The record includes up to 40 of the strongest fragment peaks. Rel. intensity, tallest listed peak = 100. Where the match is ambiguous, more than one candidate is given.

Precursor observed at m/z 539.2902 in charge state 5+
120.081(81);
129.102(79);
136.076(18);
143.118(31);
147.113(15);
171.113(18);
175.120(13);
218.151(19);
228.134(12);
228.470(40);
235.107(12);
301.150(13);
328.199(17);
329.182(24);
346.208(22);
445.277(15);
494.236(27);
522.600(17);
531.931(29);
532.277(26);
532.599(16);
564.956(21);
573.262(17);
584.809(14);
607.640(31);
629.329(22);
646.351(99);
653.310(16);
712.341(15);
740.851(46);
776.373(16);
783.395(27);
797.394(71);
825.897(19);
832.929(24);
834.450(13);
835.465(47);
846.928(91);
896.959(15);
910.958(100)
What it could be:
1. AVVHMDERREEQIVQLLNSVQAK - almost certain
PTMs: none; Precursor mass error: +0.7 ppm; Matched intensity: 65%; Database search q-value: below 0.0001; Protein: ATP-dependent DNA/RNA helicase DHX36 (DHX36, Q9H2U1); Location: 83-105; Protein's organism: Homo sapiens; Measured neutral mass: 2691.415 Da; Residues whose order the peaks leave open: A1-V2, V3-D6, E7-Q12, N18-S19
Identified fragments:
  147.113 y1
  218.151 y2
  346.208 y3
  445.277 y4
  646.351 y6
  171.113 b2
  653.310 b6
  740.851 b12(2+)
  494.236 b12(3+)
  797.394 b13(2+)
  531.931 b13(3+)
  846.928 b14(2+)
  564.956 b14(3+)
  910.958 b15(2+)
  607.640 b15(3+)
  129.102 y1-H2O
  328.199 y3-H2O
  329.182 y3-NH3
  629.329 y6-NH3
  143.118 a2
  228.134 VQ internal
  301.150 NSV internal

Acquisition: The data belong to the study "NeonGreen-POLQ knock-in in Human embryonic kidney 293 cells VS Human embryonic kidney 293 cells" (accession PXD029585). Sample: Homo sapiens. Peptides were generated by digestion with trypsin. The instrument was Orbitrap Exploris 480, and the fragmentation method was HCD.